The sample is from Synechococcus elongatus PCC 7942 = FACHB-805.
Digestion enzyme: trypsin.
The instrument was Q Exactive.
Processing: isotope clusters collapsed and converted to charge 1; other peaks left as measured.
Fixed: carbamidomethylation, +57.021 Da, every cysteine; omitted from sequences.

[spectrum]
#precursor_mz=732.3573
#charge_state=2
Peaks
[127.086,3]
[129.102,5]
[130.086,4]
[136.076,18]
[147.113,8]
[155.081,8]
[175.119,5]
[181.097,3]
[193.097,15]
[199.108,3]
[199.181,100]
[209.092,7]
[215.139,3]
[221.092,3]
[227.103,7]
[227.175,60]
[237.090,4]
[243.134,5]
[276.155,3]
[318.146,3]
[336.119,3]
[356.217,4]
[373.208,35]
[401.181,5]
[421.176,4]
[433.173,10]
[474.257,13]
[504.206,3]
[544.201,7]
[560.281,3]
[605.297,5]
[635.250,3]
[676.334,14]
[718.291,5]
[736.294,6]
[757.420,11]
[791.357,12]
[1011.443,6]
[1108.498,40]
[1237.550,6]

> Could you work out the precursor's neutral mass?
Taking the proton mass 1.00728 off the m/z and then multiplying by 2 gives 1462.700 Da.

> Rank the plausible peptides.
LIEPGYDAMTPEK
P(correct): 0.99

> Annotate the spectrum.
127.086 internal PG-CO, 129.102 y1-H2O, 130.086 y1-NH3, 136.076 imm Y, 147.113 y1, 155.081 internal PG, 181.097 internal TP-H2O, 193.097 internal GY-CO, 199.108 internal TP, 199.181 a2, 209.092 internal EP-H2O, 215.139 internal IE-CO, 221.092 internal GY, 227.103 internal EP, 227.175 b2, 243.134 internal IE, 276.155 y2, 318.146 internal PGY, 336.119 internal GYD, 356.217 b3, 373.208 y3, 433.173 internal PGYD, 474.257 y4, 504.206 internal PGYDA, 605.297 y5, 635.250 internal PGYDAM, 676.334 y6, 791.357 y7, 1011.443 y9, 1108.498 y10, 1237.550 y11